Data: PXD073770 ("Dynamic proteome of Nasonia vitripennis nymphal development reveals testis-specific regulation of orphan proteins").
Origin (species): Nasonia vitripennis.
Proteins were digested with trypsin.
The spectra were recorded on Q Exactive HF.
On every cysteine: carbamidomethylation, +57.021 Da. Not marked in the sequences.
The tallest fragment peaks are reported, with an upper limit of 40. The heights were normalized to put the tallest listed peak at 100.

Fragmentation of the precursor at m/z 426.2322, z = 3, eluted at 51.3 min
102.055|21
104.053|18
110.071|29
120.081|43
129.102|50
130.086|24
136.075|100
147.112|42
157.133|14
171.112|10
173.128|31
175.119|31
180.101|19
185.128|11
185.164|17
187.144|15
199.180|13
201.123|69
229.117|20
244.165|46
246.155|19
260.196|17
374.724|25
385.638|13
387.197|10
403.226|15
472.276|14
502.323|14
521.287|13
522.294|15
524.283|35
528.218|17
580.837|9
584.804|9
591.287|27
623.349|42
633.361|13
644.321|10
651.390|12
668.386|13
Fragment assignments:
ion	m/z
y1	147.112
y2	260.196
y3^2+	187.144
y4	502.323
y5	633.361
b2	201.123
b6	644.321
y1-H2O	129.102
y1-NH3	130.086
a2	173.128
immonium E	102.055
immonium M	104.053
Call: SLKDAEMELIK
Match confidence: 0.99
Modified residues: none
Calculated mass: 1275.6744 Da
Error: +0.3 ppm
Backbone bonds with an ion: 6 of 10
Measured neutral mass: 1275.675 Da
Residues the ladder does not order: S1-L2, K3-E6